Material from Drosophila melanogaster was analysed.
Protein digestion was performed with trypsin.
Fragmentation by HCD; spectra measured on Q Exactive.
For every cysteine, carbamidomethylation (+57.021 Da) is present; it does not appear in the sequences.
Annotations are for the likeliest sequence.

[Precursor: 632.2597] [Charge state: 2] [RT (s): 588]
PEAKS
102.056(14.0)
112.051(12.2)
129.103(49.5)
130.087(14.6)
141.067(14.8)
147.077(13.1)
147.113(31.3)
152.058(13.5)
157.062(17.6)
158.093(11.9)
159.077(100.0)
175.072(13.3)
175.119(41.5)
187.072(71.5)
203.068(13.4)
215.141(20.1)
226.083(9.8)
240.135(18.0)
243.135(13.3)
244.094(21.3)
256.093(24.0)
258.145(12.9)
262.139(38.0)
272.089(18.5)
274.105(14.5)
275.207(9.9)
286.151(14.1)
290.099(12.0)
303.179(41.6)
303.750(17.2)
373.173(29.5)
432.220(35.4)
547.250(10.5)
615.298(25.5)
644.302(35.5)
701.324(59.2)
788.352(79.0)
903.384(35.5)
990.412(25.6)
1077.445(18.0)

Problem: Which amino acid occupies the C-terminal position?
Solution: R (arginine).

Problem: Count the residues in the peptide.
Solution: 12 residues.

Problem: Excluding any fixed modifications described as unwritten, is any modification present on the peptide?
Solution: Nope.

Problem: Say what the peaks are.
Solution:
- 159.077: a_2
- 788.352: y_7
- 187.072: b_2
- 701.324: y_6
- 303.179: y_2
- 175.119: y_1
- 644.302: y_5
- 903.384: y_8
- 432.220: y_3
- 990.412: y_9
- 256.093: b_3-H2O
- 272.089: internal SSD-H2O
- 1077.445: y_10
- 157.062: internal SS-H2O
- 274.105: b_3
- 286.151: y_2-NH3
- 102.056: Imm-E
- 203.068: internal SD
- 175.072: internal SS
- 147.077: internal SS-CO
- 290.099: internal SSD
- 158.093: y_1-NH3
- 547.250: y_4

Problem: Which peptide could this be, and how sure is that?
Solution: DASSDSGPDEQR
Confidence: 99%

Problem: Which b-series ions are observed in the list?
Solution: b2 and b3.

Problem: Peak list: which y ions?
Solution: y1, y2, y3, y4, y5, y6, y7, y8, y9 and y10.

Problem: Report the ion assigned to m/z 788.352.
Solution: m/z 788.352 = y_7; the last 7 residues (SGPDEQR), charge 1+.

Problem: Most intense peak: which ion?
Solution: The peak at m/z 159.077 comes from a_2, that is, the first 2 residues (DA), charge 1+, minus CO.